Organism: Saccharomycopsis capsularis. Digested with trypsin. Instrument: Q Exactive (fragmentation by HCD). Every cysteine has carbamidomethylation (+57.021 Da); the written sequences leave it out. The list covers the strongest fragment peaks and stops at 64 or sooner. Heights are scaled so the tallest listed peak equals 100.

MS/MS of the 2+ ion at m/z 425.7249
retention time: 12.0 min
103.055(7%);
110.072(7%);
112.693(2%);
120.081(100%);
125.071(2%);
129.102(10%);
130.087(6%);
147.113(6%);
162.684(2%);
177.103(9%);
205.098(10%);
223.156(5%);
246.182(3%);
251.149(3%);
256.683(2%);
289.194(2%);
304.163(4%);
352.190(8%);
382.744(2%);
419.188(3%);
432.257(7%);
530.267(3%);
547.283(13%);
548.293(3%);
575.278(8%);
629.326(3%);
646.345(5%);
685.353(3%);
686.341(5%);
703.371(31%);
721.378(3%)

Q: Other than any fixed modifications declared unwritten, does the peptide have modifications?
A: No.

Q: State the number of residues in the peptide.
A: Residues: 7.

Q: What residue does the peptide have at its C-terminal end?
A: The residue is lysine (K).

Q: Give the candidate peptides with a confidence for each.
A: FGVDREK
Probability correct: 98%

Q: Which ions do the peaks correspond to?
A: 147.113 is y1, 432.257 is y3, 547.283 is y4, 646.345 is y5, 703.371 is y6, 352.190 is y6^2, 205.098 is b2, 304.163 is b3, 419.188 is b4, 129.102 is y1-H2O, 130.087 is y1-NH3, 530.267 is y4-NH3, 629.326 is y5-NH3, 685.353 is y6-H2O, 686.341 is y6-NH3, 177.103 is a2, 120.081 is imm F